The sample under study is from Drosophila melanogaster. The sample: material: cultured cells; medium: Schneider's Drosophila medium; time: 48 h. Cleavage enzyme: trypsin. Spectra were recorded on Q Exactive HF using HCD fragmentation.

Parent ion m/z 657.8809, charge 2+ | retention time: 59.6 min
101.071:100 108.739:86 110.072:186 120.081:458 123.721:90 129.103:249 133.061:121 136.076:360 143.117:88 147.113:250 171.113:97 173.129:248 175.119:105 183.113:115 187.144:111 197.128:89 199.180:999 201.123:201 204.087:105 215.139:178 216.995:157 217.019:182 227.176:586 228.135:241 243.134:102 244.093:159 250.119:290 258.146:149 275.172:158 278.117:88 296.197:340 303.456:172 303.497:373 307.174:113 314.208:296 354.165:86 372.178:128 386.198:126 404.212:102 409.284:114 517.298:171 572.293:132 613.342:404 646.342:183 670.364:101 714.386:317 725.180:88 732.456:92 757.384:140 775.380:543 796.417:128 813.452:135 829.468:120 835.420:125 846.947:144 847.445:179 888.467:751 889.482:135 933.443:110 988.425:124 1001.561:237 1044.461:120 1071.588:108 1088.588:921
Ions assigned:
199.180 → a2
1088.588 → y9
888.467 → y7
227.176 → b2
775.380 → y6
296.197 → b3-H2O
314.208 → b3
147.113 → y1
129.103 → y1-H2O
173.129 → LS-CO internal
1001.561 → y8
201.123 → LS internal
646.342 → y5
215.139 → IE-CO internal
517.298 → y4
275.172 → y2
258.146 → y2-NH3
372.178 → IEE internal
386.198 → y3-H2O
183.113 → LS-H2O internal
409.284 → b4-H2O
243.134 → IE internal
404.212 → y3
101.071 → imm Q
354.165 → IEE-H2O internal
Likeliest peptide: LLSIIEEIEQK 99%
Calculated mass: 1313.7442 Da
Precursor error: +2.3 ppm
Matched intensity: 54%
Bond coverage: 9 of 10
Source protein: Retinoblastoma family protein (Rbf, Q24472)
Location: 412-422